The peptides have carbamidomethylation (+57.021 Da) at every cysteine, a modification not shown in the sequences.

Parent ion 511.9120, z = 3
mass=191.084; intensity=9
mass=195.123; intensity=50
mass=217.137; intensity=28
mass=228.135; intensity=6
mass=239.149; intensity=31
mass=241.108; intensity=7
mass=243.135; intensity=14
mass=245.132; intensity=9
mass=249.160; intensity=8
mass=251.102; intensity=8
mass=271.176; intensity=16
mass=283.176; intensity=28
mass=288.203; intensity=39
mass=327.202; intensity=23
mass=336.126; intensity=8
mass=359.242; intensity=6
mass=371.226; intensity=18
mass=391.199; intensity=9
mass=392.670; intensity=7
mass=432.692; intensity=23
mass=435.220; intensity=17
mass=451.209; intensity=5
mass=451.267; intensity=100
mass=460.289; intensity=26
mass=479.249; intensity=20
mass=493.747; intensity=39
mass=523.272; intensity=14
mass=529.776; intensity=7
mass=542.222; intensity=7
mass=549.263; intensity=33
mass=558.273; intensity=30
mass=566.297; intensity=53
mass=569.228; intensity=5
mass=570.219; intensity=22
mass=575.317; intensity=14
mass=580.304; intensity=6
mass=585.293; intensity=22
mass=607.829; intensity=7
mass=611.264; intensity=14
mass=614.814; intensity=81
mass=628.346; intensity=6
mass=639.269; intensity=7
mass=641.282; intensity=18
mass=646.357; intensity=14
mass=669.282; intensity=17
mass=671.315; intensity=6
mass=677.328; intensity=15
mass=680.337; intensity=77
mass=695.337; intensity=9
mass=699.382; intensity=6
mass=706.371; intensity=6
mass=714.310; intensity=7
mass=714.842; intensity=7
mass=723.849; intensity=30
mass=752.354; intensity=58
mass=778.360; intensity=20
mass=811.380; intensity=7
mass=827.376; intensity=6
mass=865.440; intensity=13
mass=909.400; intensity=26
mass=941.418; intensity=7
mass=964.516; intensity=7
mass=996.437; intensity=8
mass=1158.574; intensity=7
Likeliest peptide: SSMLEVLGEDYIR with a sodium ion in place of a proton (+21.982 Da) (unlocalised) (confidence 90%)
Observed mass: 1532.714 Da
Interpreted peaks: 217.137 -> internal-ML-CO; 245.132 -> internal-ML; 251.102 -> internal-E(+21.98)V; 271.176 -> y_2-NH3; 288.203 -> y_2; 451.267 -> y_3; 549.263 -> y_4-NH3; 558.273 -> y_9(2+); 566.297 -> y_4; 570.219 -> b_5; 614.814 -> y_10(2+); 669.282 -> b_6; 671.315 -> y_11-H2O(2+); 677.328 -> y_5-H2O; 680.337 -> y_11(2+); 695.337 -> y_5; 714.842 -> y_12-H2O(2+); 723.849 -> y_12(2+); 752.354 -> y_6; 865.440 -> y_7; 964.516 -> y_8

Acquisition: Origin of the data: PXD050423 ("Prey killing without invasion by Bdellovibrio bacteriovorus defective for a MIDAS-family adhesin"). Sample details: organism: Escherichia coli prey with Bdellovibrio bacteriovorus predator; strain: B. bacteriovorus HD100 Δbd0875 on E. coli S17-1; material: empty bdelloplasts enriched by Percoll gradient; genotype: predator deletion of bd0875 (MIDAS adhesin). The peptides result from digestion with trypsin. For these measurements the instrument was Q Exactive and fragmentation was done by HCD.